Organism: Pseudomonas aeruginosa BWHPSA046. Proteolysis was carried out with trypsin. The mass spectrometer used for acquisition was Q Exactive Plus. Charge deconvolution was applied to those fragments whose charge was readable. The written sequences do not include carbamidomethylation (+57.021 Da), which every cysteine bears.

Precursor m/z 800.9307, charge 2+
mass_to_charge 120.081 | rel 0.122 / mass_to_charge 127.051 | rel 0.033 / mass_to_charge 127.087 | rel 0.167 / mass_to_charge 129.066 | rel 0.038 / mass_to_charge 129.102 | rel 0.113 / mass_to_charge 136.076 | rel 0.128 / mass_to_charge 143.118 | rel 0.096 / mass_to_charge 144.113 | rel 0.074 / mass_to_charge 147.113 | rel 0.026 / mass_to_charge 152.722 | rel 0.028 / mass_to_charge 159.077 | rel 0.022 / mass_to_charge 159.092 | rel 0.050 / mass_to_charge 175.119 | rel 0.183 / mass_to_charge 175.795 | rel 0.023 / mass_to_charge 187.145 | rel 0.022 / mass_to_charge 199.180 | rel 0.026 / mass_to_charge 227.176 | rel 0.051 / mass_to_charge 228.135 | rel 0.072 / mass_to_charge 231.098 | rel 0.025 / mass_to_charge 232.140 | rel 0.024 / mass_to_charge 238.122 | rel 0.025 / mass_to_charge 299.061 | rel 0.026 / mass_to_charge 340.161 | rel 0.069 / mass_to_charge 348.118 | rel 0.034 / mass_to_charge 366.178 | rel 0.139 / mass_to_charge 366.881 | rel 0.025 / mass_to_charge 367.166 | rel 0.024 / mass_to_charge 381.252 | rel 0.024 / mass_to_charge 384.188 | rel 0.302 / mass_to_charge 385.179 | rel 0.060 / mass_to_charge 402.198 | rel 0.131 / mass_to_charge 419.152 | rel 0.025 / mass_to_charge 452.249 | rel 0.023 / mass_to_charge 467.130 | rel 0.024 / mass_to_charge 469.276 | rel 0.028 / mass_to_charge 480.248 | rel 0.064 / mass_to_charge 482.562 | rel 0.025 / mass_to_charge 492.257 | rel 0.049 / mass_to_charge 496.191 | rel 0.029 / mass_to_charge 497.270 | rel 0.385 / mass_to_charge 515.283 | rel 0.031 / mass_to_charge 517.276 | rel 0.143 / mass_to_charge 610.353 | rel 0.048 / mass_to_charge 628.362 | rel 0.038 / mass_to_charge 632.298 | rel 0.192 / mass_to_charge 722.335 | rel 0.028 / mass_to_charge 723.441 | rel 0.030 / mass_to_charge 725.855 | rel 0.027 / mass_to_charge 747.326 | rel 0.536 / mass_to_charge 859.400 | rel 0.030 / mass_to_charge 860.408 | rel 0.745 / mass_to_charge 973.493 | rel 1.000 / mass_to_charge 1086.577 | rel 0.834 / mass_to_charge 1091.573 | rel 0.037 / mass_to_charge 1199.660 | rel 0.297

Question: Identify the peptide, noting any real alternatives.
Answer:
  ETK[+43.0058]LLLIDDNLDR: strong, 90%

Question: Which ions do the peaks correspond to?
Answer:
175.119 y1
199.180 int. LL-CO
227.176 int. LL
228.135 int. NL
231.098 b2
384.188 b3-H2O
402.198 b3
497.270 b4-H2O
515.283 b4
517.276 y4
610.353 b5-H2O
628.362 b5
632.298 y5
723.441 b6-H2O
747.326 y6
860.408 y7
973.493 y8
1086.577 y9
1199.660 y10

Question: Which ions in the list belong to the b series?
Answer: b2, b3, b4 and b5.

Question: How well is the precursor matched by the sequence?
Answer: From the calculated m/z, 800.9307, an error of 0.0 ppm follows.